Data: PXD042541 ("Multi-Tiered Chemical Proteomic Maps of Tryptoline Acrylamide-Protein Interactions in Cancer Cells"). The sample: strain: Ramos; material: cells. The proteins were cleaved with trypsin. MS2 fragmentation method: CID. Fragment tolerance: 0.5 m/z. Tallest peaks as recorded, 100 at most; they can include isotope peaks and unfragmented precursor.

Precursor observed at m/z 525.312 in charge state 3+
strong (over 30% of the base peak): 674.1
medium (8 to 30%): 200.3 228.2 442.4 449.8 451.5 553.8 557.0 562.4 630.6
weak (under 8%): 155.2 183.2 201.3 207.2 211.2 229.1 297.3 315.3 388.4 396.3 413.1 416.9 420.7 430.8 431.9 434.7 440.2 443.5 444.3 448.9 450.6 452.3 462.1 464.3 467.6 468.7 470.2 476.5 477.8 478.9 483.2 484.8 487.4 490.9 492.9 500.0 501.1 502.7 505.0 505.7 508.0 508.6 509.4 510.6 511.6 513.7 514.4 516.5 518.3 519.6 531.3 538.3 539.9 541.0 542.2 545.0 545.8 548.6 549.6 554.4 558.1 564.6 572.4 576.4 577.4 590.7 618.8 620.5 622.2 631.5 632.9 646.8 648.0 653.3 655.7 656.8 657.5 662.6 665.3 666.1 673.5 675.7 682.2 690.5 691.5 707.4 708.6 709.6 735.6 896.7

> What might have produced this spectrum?
1. NISFNDK(tmtpro)K(tmtpro)	99%

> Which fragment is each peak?
m/z 674.1: y6++
m/z 557.0: y4++
m/z 451.5: y1+
m/z 630.6: y5++
m/z 449.8: y6+++
m/z 442.4: y2++
m/z 562.4: b7++
m/z 228.2: b2+
m/z 200.3: a2+
m/z 500.0: y3++
m/z 519.6: precursor-H2O+++
m/z 673.5: b6-H2O+
m/z 691.5: b6+
m/z 315.3: b3+

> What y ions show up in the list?
y1, y2, y3, y4, y5 and y6.